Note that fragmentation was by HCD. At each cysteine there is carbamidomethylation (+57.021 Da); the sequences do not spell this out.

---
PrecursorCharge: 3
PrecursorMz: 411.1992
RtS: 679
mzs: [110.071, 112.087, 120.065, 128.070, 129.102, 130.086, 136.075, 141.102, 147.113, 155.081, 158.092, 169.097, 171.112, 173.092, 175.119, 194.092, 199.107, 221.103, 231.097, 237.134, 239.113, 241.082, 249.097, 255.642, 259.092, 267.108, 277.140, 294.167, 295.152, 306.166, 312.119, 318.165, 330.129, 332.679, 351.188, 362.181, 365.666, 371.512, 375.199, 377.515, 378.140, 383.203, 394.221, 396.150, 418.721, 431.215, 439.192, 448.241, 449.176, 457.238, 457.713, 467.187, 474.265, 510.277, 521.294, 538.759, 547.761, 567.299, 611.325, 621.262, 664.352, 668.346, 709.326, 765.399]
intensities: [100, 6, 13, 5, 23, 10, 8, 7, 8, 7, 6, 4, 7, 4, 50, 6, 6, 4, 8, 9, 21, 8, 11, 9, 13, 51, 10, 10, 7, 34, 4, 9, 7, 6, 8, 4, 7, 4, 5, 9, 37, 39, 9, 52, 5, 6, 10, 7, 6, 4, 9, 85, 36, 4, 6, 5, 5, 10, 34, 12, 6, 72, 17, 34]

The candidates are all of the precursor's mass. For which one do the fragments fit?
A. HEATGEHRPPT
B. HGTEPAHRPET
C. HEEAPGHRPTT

Answer: C

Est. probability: 99%
Interpreted peaks: 110.071: immonium H, 112.087: immonium R-17, 120.065: y_1, 141.102: internal-AP-28, 155.081: internal-PG, 169.097: internal-AP, 171.112: internal-PT-28, 199.107: internal-PT, 231.097: internal-EE-28, 239.113: a_2, 241.082: internal-EE-18, 249.097: b_2-18, 259.092: internal-EE, 267.108: b_2, 294.167: internal-HR, 306.166: y_5^2, 312.119: internal-EEA-18, 318.165: y_3, 330.129: internal-EEA, 351.188: internal-GHR, 378.140: b_3-18, 383.203: y_7^2, 396.150: b_3, 418.721: y_8^2, 439.192: a_4, 448.241: internal-PGHR, 449.176: b_4-18, 457.238: y_4-17, 457.713: b_8^2, 467.187: b_4, 474.265: y_4, 538.759: y_10-18^2, 547.761: y_10^2, 611.325: y_5, 621.262: b_6, 668.346: y_6, 765.399: y_7